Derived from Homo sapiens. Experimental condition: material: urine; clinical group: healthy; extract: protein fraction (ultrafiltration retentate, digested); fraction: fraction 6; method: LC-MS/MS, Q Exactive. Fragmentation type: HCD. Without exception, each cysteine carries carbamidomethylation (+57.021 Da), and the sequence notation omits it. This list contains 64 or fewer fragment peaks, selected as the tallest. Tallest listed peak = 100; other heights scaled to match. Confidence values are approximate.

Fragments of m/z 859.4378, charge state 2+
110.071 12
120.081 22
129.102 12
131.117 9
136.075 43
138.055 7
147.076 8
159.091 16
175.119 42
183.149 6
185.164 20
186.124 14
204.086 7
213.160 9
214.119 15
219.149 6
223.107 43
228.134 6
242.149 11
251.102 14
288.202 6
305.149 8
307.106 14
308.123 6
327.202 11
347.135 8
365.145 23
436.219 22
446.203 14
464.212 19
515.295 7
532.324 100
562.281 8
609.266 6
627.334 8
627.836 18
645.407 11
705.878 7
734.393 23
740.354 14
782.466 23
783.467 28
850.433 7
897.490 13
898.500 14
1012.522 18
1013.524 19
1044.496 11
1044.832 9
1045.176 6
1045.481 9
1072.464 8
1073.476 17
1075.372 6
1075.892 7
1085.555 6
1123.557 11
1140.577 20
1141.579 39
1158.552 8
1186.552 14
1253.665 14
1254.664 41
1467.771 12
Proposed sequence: SYGGVIQDDHIPFLR via the M+1 peak (prob. 70%); alternatively SYGGVIQ(+0.98)DDHIPFLR (prob. 20%)
Either deamidation, or the instrument picked a heavier isotope.
Source protein: Glutaminyl-peptide cyclotransferase (QPCT, Q16769) | Position in protein: 298-312 | Taxon: Homo sapiens | Neutral mass: 1716.861 Da (M+1 peak)
Annotated peaks for the first candidate: 175.12 [y1]; 288.20 [y2]; 532.32 [y4]; 645.41 [y5]; 782.47 [y6]; 897.49 [y7]; 1012.52 [y8]; 1140.58 [y9]; 1253.67 [y10]; 627.33 [y10++]; 251.10 [b2]; 308.12 [b3]; 365.15 [b4]; 464.21 [b5]; 1072.46 [b10]; 515.30 [y4-NH3]; 1123.56 [y9-NH3]; 562.28 [y9-NH3++]; 347.14 [b4-H2O]; 446.20 [b5-H2O]; 223.11 [a2]; 436.22 [a5]; 185.16 [VI-CO internal]; 213.16 [VI internal]; 214.12 [GGV internal]; 242.15 [IQ internal]; 327.20 [GGVI internal]; 110.07 [immonium H]; 120.08 [immonium F]; 136.08 [immonium Y]; 627.84 [y10++ isotope]; 783.47 [y6 isotope]; 898.50 [y7 isotope]; 1013.52 [y8 isotope]; 1073.48 [b10 isotope]; 1141.58 [y9 isotope]; 1254.66 [y10 isotope]